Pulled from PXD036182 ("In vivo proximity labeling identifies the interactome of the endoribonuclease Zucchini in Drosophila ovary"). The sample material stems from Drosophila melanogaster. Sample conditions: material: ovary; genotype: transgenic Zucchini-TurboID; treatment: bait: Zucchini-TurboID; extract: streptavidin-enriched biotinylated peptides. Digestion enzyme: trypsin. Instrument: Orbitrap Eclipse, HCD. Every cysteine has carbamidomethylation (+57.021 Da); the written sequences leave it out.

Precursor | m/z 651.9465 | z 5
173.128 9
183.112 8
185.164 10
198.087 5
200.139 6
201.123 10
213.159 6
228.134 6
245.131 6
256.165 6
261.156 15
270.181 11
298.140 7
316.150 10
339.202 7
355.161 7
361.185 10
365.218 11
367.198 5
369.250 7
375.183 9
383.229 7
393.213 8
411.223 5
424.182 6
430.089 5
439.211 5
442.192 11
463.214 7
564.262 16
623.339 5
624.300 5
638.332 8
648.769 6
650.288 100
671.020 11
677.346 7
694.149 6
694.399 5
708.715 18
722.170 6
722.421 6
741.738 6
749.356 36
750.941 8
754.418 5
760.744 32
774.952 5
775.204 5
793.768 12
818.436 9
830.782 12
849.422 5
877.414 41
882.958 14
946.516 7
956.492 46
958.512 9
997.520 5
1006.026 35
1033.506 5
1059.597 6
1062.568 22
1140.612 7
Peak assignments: 261.156 -> y3 +GGK, 463.214 -> y5 +SD, 564.262 -> y6 +T, 677.346 -> y7 +L, 958.512 -> y10 +PAL, 818.436 -> y15^2, 882.958 -> y16^2 +E, 956.492 -> y17^2 +F, 1006.026 -> y18^2 +V, 671.020 -> y18^3, 1062.568 -> y19^2 +I, 708.715 -> y19^3, 741.738 -> y20^3 +V, 1140.612 -> y21^2 +G, 760.744 -> y21^3, 793.768 -> y22^3 +V, 650.288 -> b6, 749.356 -> b7 +V, 375.183 -> b7^2, 877.414 -> b8 +Q, 439.211 -> b8^2, 1033.506 -> b10 +VG, 997.520 -> y18-NH3^2, 849.422 -> a8, 185.164 -> VI-CO internal, 200.139 -> VQ-CO internal, 213.159 -> VI internal, 228.134 -> VQ internal, 256.165 -> VGV internal, 270.181 -> GVI internal, 369.250 -> VGVI internal
Matches:
- SRGFSDVQVGVIVFEETKRYPALLTSDGGK (high, 99%)
Elemental formula: C145H231N39O46 | Theoretical neutral mass: 3254.6935 Da | Mass error: +0.8 ppm | Cleavages seen: 15 of 29 | Residues the ladder does not order: S1-D6, E16-Y20, P21-L23, S26-D27, G28-K30